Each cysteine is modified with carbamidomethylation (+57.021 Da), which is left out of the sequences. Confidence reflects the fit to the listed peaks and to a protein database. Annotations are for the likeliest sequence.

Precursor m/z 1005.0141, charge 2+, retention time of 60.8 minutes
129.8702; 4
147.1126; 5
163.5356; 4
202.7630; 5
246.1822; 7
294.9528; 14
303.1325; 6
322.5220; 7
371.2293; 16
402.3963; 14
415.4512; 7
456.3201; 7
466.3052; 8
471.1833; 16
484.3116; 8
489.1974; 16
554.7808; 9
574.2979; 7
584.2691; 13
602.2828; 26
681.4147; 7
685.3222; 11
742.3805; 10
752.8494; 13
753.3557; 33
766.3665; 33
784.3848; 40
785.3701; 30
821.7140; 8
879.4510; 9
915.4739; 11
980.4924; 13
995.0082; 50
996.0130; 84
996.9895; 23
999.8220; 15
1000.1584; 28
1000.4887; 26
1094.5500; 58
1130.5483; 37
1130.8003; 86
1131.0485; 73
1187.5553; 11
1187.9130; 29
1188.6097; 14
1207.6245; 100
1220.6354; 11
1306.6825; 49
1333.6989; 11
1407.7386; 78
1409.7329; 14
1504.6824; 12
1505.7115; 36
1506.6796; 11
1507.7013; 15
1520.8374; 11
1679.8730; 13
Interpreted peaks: {"147.11": "y1", "246.18": "y2", "766.37": "y6", "879.45": "y7", "980.49": "y8", "1094.55": "y9", "1207.62": "y10", "1306.68": "y11", "1407.74": "y12", "1520.84": "y13", "303.13": "b3", "489.20": "b5", "602.28": "b6", "915.47": "b9", "1130.55": "b11", "471.18": "b5-H2O", "584.27": "b6-H2O", "685.32": "b7-H2O", "784.38": "b8-H2O", "785.37": "b8-NH3", "996.01": "prec-H2O 2+"}
Possible identities:
1. SNTGEITVLNTLDFEEVK (prob. 99%)
Elemental formula: C87H141N21O33
Calculated mass: 2008.0001 Da
Precursor mass error: +6.8 ppm
Share of listed intensity explained: 50%
Backbone bonds with an ion: 11 of 17
Protein match: Protocadherin gamma-B4 (PCDHGB4, Q9UN71)
Protein positions: 294-311
Taxon: Homo sapiens

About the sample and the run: Sample from Homo sapiens. Fragmentation method: HCD.